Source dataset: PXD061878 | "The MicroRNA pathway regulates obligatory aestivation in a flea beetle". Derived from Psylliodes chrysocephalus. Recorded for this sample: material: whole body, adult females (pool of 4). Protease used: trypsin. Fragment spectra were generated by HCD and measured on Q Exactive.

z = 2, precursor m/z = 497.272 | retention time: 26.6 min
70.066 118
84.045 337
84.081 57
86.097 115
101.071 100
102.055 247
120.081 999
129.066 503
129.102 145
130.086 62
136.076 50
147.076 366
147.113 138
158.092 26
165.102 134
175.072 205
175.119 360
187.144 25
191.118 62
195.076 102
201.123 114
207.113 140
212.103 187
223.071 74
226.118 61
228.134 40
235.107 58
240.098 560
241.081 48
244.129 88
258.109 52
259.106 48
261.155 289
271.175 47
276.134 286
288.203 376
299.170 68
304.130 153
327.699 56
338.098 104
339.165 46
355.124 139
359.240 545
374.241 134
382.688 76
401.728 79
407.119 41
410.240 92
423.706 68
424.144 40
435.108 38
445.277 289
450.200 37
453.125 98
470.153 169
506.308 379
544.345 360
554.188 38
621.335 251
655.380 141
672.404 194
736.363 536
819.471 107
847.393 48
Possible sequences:
* SSFQVALNK | 0.99
Calculated monoisotopic mass: 992.5291 Da; Bond coverage: 7 of 8; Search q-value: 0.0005; Source protein: Isocitrate dehydrogenase [NADP] (PSYICH_LOCUS5210, A0A9P0CM69); Protein's organism: Psylliodes chrysocephalus; Measured neutral mass: 992.529 Da; Termini: one end was not made by the enzyme; Residues whose order the peaks leave open: none
Matched peaks:
| m/z | ion |
|---|---|
| 147.113 | y(1) |
| 261.155 | y(2) |
| 374.241 | y(3) |
| 445.277 | y(4) |
| 544.345 | y(5) |
| 672.404 | y(6) |
| 819.471 | y(7) |
| 410.240 | y(7)++ |
| 175.072 | b(2) |
| 450.200 | b(4) |
| 129.102 | y(1)-H2O |
| 130.086 | y(1)-NH3 |
| 244.129 | y(2)-NH3 |
| 655.380 | y(6)-NH3 |
| 401.728 | y(7)-NH3++ |
| 304.130 | b(3)-H2O |
| 147.076 | a(2) |
| 299.170 | internal-QVA |
| 84.045 | imm(Q-NH3) |
| 84.081 | imm(K-NH3) |
| 86.097 | imm(L/I) |
| 101.071 | imm(Q) |
| 120.081 | imm(F) |